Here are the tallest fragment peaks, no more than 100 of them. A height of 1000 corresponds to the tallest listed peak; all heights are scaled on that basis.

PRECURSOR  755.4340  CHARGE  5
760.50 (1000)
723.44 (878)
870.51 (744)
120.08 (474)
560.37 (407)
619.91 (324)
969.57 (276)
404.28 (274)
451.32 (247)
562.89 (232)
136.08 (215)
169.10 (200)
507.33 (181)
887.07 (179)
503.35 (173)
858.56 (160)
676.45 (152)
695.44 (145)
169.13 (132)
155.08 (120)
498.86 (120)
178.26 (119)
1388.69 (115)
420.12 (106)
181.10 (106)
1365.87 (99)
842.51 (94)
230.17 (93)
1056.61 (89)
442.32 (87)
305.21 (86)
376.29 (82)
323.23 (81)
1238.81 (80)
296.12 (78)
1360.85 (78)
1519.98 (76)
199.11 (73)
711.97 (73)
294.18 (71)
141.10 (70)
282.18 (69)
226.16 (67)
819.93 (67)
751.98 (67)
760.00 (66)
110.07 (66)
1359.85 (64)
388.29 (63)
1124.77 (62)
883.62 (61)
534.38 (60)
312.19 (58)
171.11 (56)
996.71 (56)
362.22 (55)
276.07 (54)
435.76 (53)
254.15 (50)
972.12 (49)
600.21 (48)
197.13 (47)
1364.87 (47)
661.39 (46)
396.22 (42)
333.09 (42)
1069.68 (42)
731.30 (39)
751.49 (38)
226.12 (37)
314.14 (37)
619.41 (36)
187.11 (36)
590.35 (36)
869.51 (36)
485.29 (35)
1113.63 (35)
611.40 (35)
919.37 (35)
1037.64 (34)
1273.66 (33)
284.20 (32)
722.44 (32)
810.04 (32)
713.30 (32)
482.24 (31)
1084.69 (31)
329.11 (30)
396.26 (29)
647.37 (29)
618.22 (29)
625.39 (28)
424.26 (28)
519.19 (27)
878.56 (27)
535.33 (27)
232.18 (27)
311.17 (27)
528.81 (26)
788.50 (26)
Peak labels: y1 +K(+304.21) 451.32, y2 +K(+304.21) 883.62, y2++ 442.32, y3 +L 996.71, y3++ 498.86, y4++ +A 534.38, y5 +G 1124.77, y5++ 562.89, y6 +N 1238.81, y6++ 619.91, y7++ +I 676.45, y8++ +A 711.97, y9 +P 1519.98, y9++ 760.50, y9+++ 507.33, y10++ +V 810.04, y11++ +P 858.56, y12++ +G 887.07, y14++ +GI 972.12, y15++ +M 1037.64, b1 +(+304.21)-V 404.28, b2 +V 503.35, b3 +G 560.37, b4 +Y 723.44, b5 +F 870.51, b6 +V 969.57, b7 +S 1056.61, b8 +G 1113.63, b9 +C(+57.02) 1273.66, b10 +D 1388.69, y6-NH3++ 611.40, y9-NH3++ 751.98, y12-NH3++ 878.56, a1 376.29, a4 695.44, a5 842.51, internal PA-CO 141.10, internal GP 155.08, internal PA 169.10, internal PV-CO 169.13, internal GI 171.11, internal PT-H2O 181.10, internal VS 187.11, internal PV 197.13, internal PT 199.11, internal GPV 254.15, internal C(+57.02)D 276.07, internal PAI 282.18, internal PVP 294.18, internal DPT-H2O 296.12, internal PTI 312.19, internal DPT 314.14, internal GC(+57.02)D 333.09, internal PAIN 396.22, internal SGC(+57.02)D 420.12, Imm-F 120.08, Imm-Y 136.08, cleaved tag 305.21
Leading candidate: (+304.21)-VVGYFVSGC(+57.02)DPTIMGIGPVPAINGALK(+304.21)K(+304.21) - very strong, 99%
Theoretical neutral mass: 3772.1241 Da | Precursor error: +2.5 ppm | Intensity explained: 82% | Backbone bonds with an ion: 24 of 27 | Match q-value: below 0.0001 | Organism: Mus musculus | Order taken from the database: P11-I13, G15-I16

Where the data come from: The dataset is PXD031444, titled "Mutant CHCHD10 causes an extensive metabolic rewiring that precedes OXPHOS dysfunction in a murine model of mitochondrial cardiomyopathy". Derived from Mus musculus. Experimental condition: material: heart. Enzyme: trypsin. Spectra were recorded on Orbitrap Fusion Lumos using HCD fragmentation.